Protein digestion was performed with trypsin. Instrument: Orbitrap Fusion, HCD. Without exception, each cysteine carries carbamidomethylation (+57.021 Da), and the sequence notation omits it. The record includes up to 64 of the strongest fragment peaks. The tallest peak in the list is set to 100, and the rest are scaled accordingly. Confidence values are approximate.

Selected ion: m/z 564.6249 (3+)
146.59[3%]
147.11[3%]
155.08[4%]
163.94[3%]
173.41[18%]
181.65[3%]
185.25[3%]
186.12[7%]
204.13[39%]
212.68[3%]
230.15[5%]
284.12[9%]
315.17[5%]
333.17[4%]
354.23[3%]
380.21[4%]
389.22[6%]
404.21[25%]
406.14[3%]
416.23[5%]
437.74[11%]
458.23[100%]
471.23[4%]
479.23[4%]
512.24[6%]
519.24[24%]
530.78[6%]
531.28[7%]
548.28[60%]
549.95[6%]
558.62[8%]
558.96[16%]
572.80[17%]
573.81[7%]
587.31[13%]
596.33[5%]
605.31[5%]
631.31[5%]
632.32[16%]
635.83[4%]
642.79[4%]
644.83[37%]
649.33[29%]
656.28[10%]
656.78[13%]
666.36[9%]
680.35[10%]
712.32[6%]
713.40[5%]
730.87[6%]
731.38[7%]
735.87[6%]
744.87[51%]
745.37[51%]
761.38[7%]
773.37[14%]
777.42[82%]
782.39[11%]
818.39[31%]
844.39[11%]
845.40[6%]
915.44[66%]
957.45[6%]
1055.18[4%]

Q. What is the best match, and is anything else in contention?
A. {"YRLDTKPGEIN(deam)AEGK": "99%"}

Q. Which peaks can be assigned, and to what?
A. 147.11: y1 | 155.08: PG internal | 186.12: y2-H2O | 204.13: y2 | 230.15: TK internal | 284.12: PGE internal | 315.17: y3-H2O | 333.17: y3 | 380.21: b6-H2O(2+) | 389.22: b6(2+) | 404.21: y4 | 416.23: b3-NH3 | 437.74: b7(2+) | 458.23: y9(2+) | 512.24: PGEIN(deam) internal | 519.24: y5 | 530.78: b9(2+) | 531.28: b9(2+)+i | 548.28: b4 | 558.62: parent-H2O(3+) | 558.96: parent-H2O(3+)+i | 572.80: y11(2+) | 587.31: b10(2+) | 631.31: b5-H2O | 632.32: y6 | 635.83: b11-H2O(2+) | 644.83: b11(2+) | 649.33: b5 | 680.35: b12(2+) | 735.87: b13-H2O(2+) | 744.87: b13(2+) | 745.37: b13(2+)+i | 777.42: b6 | 818.39: y8 | 915.44: y9

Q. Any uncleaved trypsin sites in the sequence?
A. It contains 1, located after R2.

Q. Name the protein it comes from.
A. Lipoprotein (FEAC_11300, A0A0D8FY41), residues 178 to 192.

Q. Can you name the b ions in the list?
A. b4, b5, b6, b7, b9, b10, b11, b12 and b13.